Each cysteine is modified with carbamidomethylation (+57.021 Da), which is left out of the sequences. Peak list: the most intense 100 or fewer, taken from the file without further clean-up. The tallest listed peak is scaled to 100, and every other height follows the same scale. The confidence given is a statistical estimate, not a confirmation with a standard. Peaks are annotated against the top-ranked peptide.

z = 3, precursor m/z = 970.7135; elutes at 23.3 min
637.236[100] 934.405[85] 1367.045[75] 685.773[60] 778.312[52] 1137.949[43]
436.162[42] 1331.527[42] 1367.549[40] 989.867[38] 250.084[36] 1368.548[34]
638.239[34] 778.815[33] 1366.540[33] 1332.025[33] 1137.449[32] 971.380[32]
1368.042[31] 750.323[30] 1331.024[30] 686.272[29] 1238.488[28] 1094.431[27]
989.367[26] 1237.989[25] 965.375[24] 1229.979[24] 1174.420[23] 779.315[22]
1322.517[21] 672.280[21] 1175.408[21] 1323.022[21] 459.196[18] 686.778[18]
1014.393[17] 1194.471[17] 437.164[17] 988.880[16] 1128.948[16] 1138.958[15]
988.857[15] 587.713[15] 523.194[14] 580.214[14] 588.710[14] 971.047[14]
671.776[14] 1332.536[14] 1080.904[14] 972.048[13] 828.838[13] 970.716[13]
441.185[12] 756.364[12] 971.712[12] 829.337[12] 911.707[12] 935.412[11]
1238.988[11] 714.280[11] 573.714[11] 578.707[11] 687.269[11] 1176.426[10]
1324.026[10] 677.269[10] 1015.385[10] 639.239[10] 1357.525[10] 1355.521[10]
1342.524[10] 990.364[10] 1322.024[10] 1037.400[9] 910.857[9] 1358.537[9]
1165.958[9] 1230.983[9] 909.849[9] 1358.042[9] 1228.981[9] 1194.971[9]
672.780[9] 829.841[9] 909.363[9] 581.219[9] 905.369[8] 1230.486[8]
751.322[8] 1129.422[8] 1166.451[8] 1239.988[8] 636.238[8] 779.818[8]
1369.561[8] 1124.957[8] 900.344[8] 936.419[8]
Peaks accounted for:
250.08,y2+ +AC
436.16,y3+ +W
523.19,y4+ +S
580.21,y5+ +G
637.24,y6+ +G
750.32,y7+ +L
934.41,y9+ +PS
1094.43,y10+ +C
1355.52,y12+ +TC
1014.39,b9+
1174.42,b10+ +C
587.71,b10++
636.24,b11++ +P
685.77,b12++ +V
714.28,b13++ +G
778.31,b14++ +Q
828.84,b15++ +T
988.86,b17++ +CC
1037.40,b18++ +P
1080.90,b19++ +S
1137.45,b20++ +L
1165.96,b21++ +G
1194.47,b22++ +G
1237.99,b23++ +S
1331.02,b24++ +W
1366.54,b25++ +A
578.71,b10-H2O++
900.34,b16-NH3++
1128.95,b20-NH3++
1228.98,b23-H2O++
1322.02,b24-H2O++
1322.52,b24-NH3++
1357.53,b25-H2O++
970.72,precursor+++
437.16,y3+ isotope
581.22,y5+ isotope
638.24,y6+ isotope
639.24,y6+ 2nd isotope
686.27,b12++ isotope
686.78,b12++ 2nd isotope
751.32,y7+ isotope
778.82,b14++ isotope
779.32,b14++ 2nd isotope
779.82,b14++ 3rd isotope
829.34,b15++ isotope
829.84,b15++ 2nd isotope
935.41,y9+ isotope
936.42,y9+ 2nd isotope
971.05,precursor+++ isotope
971.38,precursor+++ 2nd isotope
971.71,precursor+++ 3rd isotope
989.37,b17++ isotope
989.87,b17++ 2nd isotope
990.36,b17++ 3rd isotope
1137.95,b20++ isotope
1166.45,b21++ isotope
1194.97,b22++ isotope
1238.49,b23++ isotope
1238.99,b23++ 2nd isotope
1323.02,b24-NH3++ isotope
1331.53,b24++ isotope
1332.03,b24++ 2nd isotope
1332.54,b24++ 3rd isotope
1367.05,b25++ isotope
1367.55,b25++ 2nd isotope
1368.04,b25++ 3rd isotope
Candidate: DIGCDQHTSCPVGQTCCPSLGGSWAC
Estimated confidence: 99%
Formula: C115H176N36O43S5; Share of listed intensity explained: 78%; Backbone bonds with an ion: 17 of 25; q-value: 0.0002; Observed mass: 2909.119 Da; Cleavage: one end was not made by the enzyme; Order taken from the database: D1-S9

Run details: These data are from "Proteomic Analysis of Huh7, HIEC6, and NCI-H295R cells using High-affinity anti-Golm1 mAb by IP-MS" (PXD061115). organism=Homo sapiens. Sample details: strain: NCI-H295R; treatment: control IgG pull-down; extract: immunoprecipitation. Digestion of the proteins employed trypsin. Instrument | Bruker Daltonics timsTOF series.